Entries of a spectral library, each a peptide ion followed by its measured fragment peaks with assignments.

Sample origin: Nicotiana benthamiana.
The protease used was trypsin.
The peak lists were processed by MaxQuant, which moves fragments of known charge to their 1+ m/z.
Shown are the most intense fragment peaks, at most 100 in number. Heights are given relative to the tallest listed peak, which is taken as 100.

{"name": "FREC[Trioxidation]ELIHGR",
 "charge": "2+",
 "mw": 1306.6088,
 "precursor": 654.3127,
 "data": [[101.07, 2], [102.05, 2, "Imm-E"], [105.07, 3], [110.07, 2, "Imm-H"], [112.09, 2, "Imm-R-NH3"], [120.08, 11, "Imm-F"], [128.11, 2], [129.10, 7], [130.09, 2], [133.04, 1], [136.08, 6], [147.11, 4], [158.09, 2, "y1-NH3"], [169.13, 1], [171.11, 1], [171.15, 1], [173.13, 2], [175.12, 14, "y1"], [185.16, 2], [186.09, 4], [187.14, 2], [197.13, 2], [199.14, 2], [201.12, 3], [215.14, 2], [216.10, 4], [226.12, 1], [228.13, 1], [229.12, 1], [232.14, 42, "y2"], [233.16, 12], [261.16, 4], [287.15, 9, "b2-NH3"], [304.18, 13, "b2"], [309.17, 3], [336.13, 1], [343.24, 2], [344.24, 2], [352.17, 4, "y3-NH3"], [353.16, 1], [369.20, 87, "y3"], [375.20, 2], [383.19, 2], [403.16, 1], [405.22, 3, "a3"], [433.22, 11, "b3"], [438.24, 2], [444.22, 1], [476.26, 38], [482.28, 39, "y4"], [492.27, 2], [502.24, 1], [519.25, 1], [545.31, 2], [566.19, 2, "internal-REC[Trioxidation]E"], [584.21, 7, "b4"], [591.36, 2], [595.37, 31, "y5"], [604.32, 2], [616.34, 3], [618.32, 2], [626.44, 2], [631.28, 27], [645.30, 5], [645.81, 4], [665.34, 2], [679.27, 1], [685.26, 15, "a5"], [687.38, 7], [695.25, 3, "b5-H2O"], [713.26, 50, "b5"], [720.40, 2], [724.41, 16, "y6"], [731.41, 3], [780.34, 1], [781.32, 2], [798.35, 2, "a6"], [802.45, 3], [807.40, 3], [808.33, 3, "b6-H2O"], [826.34, 20, "b6"], [826.53, 2], [847.41, 5], [875.40, 2, "y7"], [876.42, 2], [891.46, 1], [892.47, 2], [905.48, 3], [931.49, 2], [934.44, 6], [939.42, 7, "b7"], [1004.45, 2, "y8"], [1031.47, 2], [1048.48, 17, "a8"], [1076.48, 6, "b8"], [1094.54, 6], [1160.55, 2, "y9"], [1225.64, 12], [1307.61, 100, "prec"], [1453.70, 5]]}
Assignment confidence: 0.90

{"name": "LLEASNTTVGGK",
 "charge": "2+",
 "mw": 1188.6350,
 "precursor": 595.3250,
 "data": [[101.07, 7], [102.05, 15, "Imm-E"], [115.09, 3], [120.08, 5], [127.09, 3], [129.07, 17], [129.10, 12, "y1-H2O"], [130.09, 2, "y1-NH3"], [136.08, 7], [143.12, 5], [147.08, 7], [147.11, 8, "y1"], [155.08, 7], [171.11, 4], [173.09, 5], [173.13, 2], [175.12, 11], [183.08, 3], [185.09, 2], [187.11, 3, "y2-NH3"], [199.18, 65, "a2"], [200.14, 3], [201.09, 3], [201.12, 3], [204.13, 3, "y2"], [212.10, 7], [213.09, 2], [215.14, 4], [223.07, 3], [227.18, 29, "b2"], [230.11, 2], [232.14, 4], [240.10, 22], [241.08, 5], [242.15, 3], [243.13, 8], [245.12, 3], [258.11, 10], [261.15, 26], [269.12, 4], [289.16, 23], [297.12, 25], [309.13, 9], [311.13, 7], [329.15, 4], [331.67, 5], [354.14, 9], [355.07, 5], [356.22, 6, "b3"], [357.07, 6], [360.22, 5, "y4"], [377.18, 3], [408.19, 3], [408.70, 12], [418.20, 13], [427.26, 2, "b4"], [428.71, 3], [437.21, 2], [457.22, 3], [461.27, 5, "y5"], [464.72, 3], [466.23, 3], [501.74, 3], [508.22, 9], [521.25, 4], [531.31, 3], [538.25, 2], [562.32, 5, "y6"], [565.27, 3], [566.28, 4], [577.31, 4], [578.30, 2], [586.77, 3], [618.32, 4], [644.34, 3], [662.32, 16], [663.33, 36], [676.37, 5, "y7"], [685.31, 2], [719.35, 10], [720.35, 19], [736.36, 2], [747.36, 10], [763.39, 27, "y8"], [802.40, 5], [816.40, 15], [817.40, 100, "y9-NH3"], [834.43, 37, "y9"], [860.45, 5], [873.42, 3], [874.42, 20], [885.44, 2], [930.44, 15], [931.44, 73], [945.46, 12, "y10-H2O"], [963.47, 73, "y10"], [1076.56, 8, "y11"], [1135.49, 3], [1152.52, 12], [1190.54, 12]]}
Assignment confidence: 0.99

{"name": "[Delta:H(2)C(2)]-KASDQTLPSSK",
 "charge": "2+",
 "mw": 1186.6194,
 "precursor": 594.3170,
 "data": [[110.07, 1], [110.10, 1], [127.12, 3, "a1"], [129.10, 4, "y1-H2O"], [130.09, 1, "y1-NH3"], [136.08, 5], [147.11, 5, "y1"], [155.12, 8, "b1"], [175.12, 3], [185.09, 1], [216.13, 1, "y2-H2O"], [221.09, 1], [226.16, 2, "b2"], [234.15, 5, "y2"], [237.13, 2], [244.17, 2], [272.12, 1, "internal-PSS"], [285.01, 2], [288.20, 14], [321.18, 2, "y3"], [355.07, 3], [356.07, 6], [400.22, 2, "y4-H2O"], [418.23, 23, "y4"], [428.21, 3, "b4"], [460.23, 1], [517.25, 4], [528.28, 16], [530.28, 15], [576.80, 2], [585.31, 5, "prec-H2O 2+"], [632.36, 2, "y6"], [639.31, 2, "b6-H2O"], [640.30, 2, "b6-NH3"], [657.32, 3, "b6"], [680.31, 1], [722.34, 1], [735.36, 1], [737.33, 2], [742.41, 2, "y7-H2O"], [752.40, 2, "b7-H2O"], [753.38, 4, "b7-NH3"], [760.42, 2, "y7"], [770.40, 11, "b7"], [794.35, 2], [875.45, 1, "y8"], [962.48, 8, "y9"], [1023.42, 1], [1033.52, 5, "y10"], [1059.53, 2], [1122.51, 3], [1144.58, 2], [1170.60, 36], [1187.63, 100, "prec"]]}
Assignment confidence: 0.90